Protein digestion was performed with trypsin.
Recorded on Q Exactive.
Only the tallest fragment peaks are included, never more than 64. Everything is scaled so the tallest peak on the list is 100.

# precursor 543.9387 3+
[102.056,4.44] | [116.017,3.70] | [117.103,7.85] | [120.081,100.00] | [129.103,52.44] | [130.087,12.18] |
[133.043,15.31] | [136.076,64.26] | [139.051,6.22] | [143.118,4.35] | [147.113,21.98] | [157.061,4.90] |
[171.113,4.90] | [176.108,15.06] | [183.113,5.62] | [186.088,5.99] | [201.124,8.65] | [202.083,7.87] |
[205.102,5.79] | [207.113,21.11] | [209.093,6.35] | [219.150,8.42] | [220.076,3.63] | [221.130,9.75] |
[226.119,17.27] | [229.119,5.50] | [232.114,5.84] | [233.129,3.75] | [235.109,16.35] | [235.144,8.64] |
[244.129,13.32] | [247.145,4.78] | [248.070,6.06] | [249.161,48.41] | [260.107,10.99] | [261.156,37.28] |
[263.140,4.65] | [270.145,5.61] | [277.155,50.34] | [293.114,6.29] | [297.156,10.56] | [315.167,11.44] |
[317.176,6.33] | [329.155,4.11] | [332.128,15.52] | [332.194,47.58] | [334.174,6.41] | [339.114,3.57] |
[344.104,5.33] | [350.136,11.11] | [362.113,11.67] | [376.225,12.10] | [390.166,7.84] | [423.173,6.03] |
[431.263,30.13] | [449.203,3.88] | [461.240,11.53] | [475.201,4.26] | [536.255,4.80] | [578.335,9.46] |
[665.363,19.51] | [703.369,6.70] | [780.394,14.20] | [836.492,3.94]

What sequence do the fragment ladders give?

The neutral mass of the precursor (m/z 543.9387, 3+) is 1628.794 Da.

y ions read from the C-terminal end; the starting point is water plus a proton (19.018):
y1 147.113: +128.095 = K
y2 261.156: +114.043 = N
y3 332.194: +71.038 = A
y4 431.263: +99.069 = V
y5 578.335: +147.072 = F
y6 665.363: +87.028 = S
y7 780.394: +115.031 = D
Taking the last y ion from MH+ leaves 849.41 = an unassigned stretch

From the N-terminus, the b series, with one proton (1.007) as its origin:
b2 277.155: +276.148 = maybe L/I + Y; order not shown
b3 376.225: +99.070 = V
b4 536.255: +160.030 = C(+57.02)

From b 536.255, y 780.394 and the neutral mass: 314.16 = maybe K + W; order not shown

What the steps support is {276.148}VC[Carbamidomethyl]{314.16}DSFVANK; they leave the rest open.

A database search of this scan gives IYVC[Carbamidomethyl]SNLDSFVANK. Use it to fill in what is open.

- IY: calculated 276.147, observed 276.148
- SNL: calculated 314.159, observed 314.16
The whole peptide comes to 1628.787 Da, against 1628.794 measured.

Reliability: very high
Identified fragments: 120.08 immonium F | 129.10 y1-H2O+ | 130.09 y1-NH3+ | 133.04 immonium C(cam) | 136.08 immonium Y | 143.12 int. VA-CO | 147.11 y1+ | 171.11 int. VA | 186.09 int. AN | 201.12 int. LD-CO | 202.08 int. SN | 207.11 int. SF-CO | 219.15 int. FV-CO | 220.08 int. C[Carbamidomethyl]S-CO | 229.12 int. LD | 232.11 int. VC[Carbamidomethyl]-CO | 235.11 int. SF | 235.14 int. YV-CO | 244.13 y2-NH3+ | 247.15 int. FV | 248.07 int. C[Carbamidomethyl]S | 249.16 a2+ | 260.11 int. VC[Carbamidomethyl] | 261.16 y2+ | 263.14 int. YV | 277.16 b2+ | 315.17 y3-NH3+ | 332.13 int. DSF-H2O | 332.19 y3+ | 334.17 int. SFV | 344.10 int. C[Carbamidomethyl]SN-H2O | 350.14 int. DSF | 362.11 int. C[Carbamidomethyl]SN | 376.23 b3+ | 423.17 int. YVC[Carbamidomethyl] | 431.26 y4+ | 449.20 int. DSFV | 475.20 int. C[Carbamidomethyl]SNL | 536.26 b4+ | 578.34 y5+ | 665.36 y6+ | 780.39 y7+